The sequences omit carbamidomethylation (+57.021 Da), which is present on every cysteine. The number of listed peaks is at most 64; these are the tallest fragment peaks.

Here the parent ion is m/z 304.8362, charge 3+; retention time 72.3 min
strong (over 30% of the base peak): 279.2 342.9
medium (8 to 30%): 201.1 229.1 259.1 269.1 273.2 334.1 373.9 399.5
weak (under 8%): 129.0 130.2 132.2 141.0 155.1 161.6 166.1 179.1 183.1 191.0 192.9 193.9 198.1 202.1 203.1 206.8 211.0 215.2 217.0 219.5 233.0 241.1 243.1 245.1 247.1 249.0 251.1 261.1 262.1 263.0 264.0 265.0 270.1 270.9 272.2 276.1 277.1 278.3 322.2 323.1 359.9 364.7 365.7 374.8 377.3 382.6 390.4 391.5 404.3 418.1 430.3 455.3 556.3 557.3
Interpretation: DLKTWHL
Posterior probability: 99%
Chemical formula: C43H65N11O11
Explained intensity: 46%
Cleavages seen: 6 of 6
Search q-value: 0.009
Species: Schizosaccharomyces pombe
Measured neutral mass: 911.487 Da
Matched peaks:
132.2 → y1
201.1 → a2
229.1 → b2
269.1 → y2
334.1 → y5-H2O^2 or y5-NH3^2
342.9 → y5^2
399.5 → y6^2
455.3 → y3
556.3 → y4
557.3 → y4 13C

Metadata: Organism(s): Schizosaccharomyces pombe OY26. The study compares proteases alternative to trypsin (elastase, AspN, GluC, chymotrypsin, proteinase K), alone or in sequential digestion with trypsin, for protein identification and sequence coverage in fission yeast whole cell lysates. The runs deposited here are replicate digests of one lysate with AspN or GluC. The sample: strain: oy26; material: whole cell lysate; extract: in-gel digest with AspN. Protease: Asp-N. Spectra were acquired by CID fragmentation; the instrument was LTQ Orbitrap Elite. Fragment m/z values are accurate only to about 0.5.